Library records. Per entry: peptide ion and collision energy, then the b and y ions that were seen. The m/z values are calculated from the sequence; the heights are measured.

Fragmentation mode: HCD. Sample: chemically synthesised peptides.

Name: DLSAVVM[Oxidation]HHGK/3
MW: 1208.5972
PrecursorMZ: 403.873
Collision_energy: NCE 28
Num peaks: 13
147.113 8 y1
204.134 10 y2
229.118 19 b2
313.147 4 y5^2+
341.193 9 y3
362.682 15 y6^2+
412.216 28 y7^2+
447.734 22 y8^2+
478.252 9 y4
491.250 100 y9^2+
625.287 16 y5
724.356 21 y6
823.424 8 y7

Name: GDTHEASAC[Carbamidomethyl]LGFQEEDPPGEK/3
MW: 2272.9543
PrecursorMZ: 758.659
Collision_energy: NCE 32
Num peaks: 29
147.113 2 y1
264.145 1 y5^2+
333.177 4 y3
385.159 1 b8^2+
411.162 2 b4
430.230 13 y4
465.175 3 b9^2+
521.717 1 b10^2+
527.282 100 y5
540.205 6 b5
550.227 2 b11^2+
588.264 1 y10^2+
611.242 8 b6
623.761 1 b12^2+
642.309 5 y6
698.274 5 b7
752.312 2 b14^2+
753.332 2 y13^2+
769.311 9 b8
771.352 7 y7
900.395 15 y8
929.342 14 b9
1028.453 8 y9
1042.426 7 b10
1099.447 17 b11
1175.521 3 y10
1232.543 7 y11
1246.516 4 b12
1374.574 1 b13

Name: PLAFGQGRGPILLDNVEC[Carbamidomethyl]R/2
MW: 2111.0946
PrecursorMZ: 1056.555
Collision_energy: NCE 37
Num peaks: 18
175.119 41 y1
211.144 46 b2
282.181 43 b3
335.150 54 y2
464.192 9 y3
547.809 10 b11^2+
677.304 100 y5
792.331 14 y6
827.452 11 b8
884.474 8 b9
905.415 8 y7
1018.499 12 y8
1094.611 7 b11
1207.695 10 b12
1228.635 18 y10
1285.657 38 y11
1435.806 52 b14
1777.960 8 b17

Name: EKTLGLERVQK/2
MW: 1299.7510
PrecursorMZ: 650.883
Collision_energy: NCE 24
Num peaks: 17
147.113 6 y1
258.145 14 b2
275.171 5 y2
359.193 9 b3
472.277 6 b4
522.314 12 y9^2+
530.341 6 y4
577.830 15 b10^2+
586.362 11 y10^2+
642.382 100 b6
659.383 8 y5
772.468 6 y6
829.489 29 y7
942.573 17 y8
1026.594 8 b9
1043.621 36 y9
1154.653 6 b10

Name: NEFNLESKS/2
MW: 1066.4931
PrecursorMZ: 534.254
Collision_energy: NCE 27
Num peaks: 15
106.050 6 y1
234.145 10 y2
244.093 53 b2
321.177 23 y3
391.161 16 b3
412.711 3 y7^2+
450.219 19 y4
505.204 4 b4
563.304 14 y5
618.288 5 b5
677.346 37 y6
747.331 3 b6
824.415 100 y7
834.363 2 b7
953.457 7 y8

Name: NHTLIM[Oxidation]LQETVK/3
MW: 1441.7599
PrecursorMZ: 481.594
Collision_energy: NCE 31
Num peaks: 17
147.113 30 y1
246.181 10 y2
252.109 34 b2
290.166 3 b5^2+
347.229 16 y3
353.157 26 b3
363.684 16 b6^2+
420.226 2 b7^2+
432.728 3 y7^2+
466.241 77 b4
476.271 33 y4
579.325 100 b5
604.330 41 y5
717.414 69 y6
726.360 29 b6
839.444 3 b7
864.450 20 y7